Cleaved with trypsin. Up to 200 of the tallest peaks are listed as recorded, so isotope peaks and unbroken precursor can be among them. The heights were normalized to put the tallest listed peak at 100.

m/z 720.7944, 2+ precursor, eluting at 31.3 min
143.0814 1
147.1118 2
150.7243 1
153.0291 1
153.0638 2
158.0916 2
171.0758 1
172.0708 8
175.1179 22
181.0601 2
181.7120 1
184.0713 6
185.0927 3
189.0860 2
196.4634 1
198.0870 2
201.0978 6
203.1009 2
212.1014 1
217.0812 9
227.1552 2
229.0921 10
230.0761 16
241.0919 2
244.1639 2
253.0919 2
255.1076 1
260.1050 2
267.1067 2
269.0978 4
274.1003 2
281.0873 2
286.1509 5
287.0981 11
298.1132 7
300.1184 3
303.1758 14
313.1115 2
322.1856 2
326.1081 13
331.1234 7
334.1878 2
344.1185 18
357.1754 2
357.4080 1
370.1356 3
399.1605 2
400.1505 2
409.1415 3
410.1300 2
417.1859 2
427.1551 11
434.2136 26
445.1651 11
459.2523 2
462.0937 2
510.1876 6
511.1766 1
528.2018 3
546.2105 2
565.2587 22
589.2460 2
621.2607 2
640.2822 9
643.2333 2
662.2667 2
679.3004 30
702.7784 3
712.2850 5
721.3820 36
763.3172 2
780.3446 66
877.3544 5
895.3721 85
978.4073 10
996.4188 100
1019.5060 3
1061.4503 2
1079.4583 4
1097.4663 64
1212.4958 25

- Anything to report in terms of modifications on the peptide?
  The answer is no.

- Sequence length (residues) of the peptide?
  Residues: 14.

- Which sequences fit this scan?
  GGGGDTTDTNMMQR - almost certain

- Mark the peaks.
  158.0916 is y1-NH3, 172.0708 is b3, 175.1179 is y1, 185.0927 is internal TT-H2O, 189.0860 is internal DT-CO, 201.0978 is a4, 203.1009 is internal TT, 217.0812 is internal DT, 229.0921 is b4, 230.0761 is internal GGD, 260.1050 is internal MQ, 274.1003 is internal GDT, 286.1509 is y2-NH3, 287.0981 is internal GGGD, 303.1758 is y2, 313.1115 is internal DTN-H2O, 326.1081 is b5-H2O, 331.1234 is internal DTN, 344.1185 is b5, 417.1859 is y3-NH3, 427.1551 is b6-H2O, 434.2136 is y3, 445.1651 is b6, 528.2018 is b7-H2O, 546.2105 is b7, 565.2587 is y4, 643.2333 is b8-H2O, 662.2667 is y5-NH3, 679.3004 is y5, 712.2850 is precursor-NH3 2+, 763.3172 is y6-NH3, 780.3446 is y6, 877.3544 is y7-H2O, 895.3721 is y7, 978.4073 is y8-H2O, 996.4188 is y8, 1079.4583 is y9-H2O, 1097.4663 is y9, 1212.4958 is y10

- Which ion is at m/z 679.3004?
  The signal at m/z 679.3004 is annotated y5: the last 5 residues (NMMQR), charge 1+.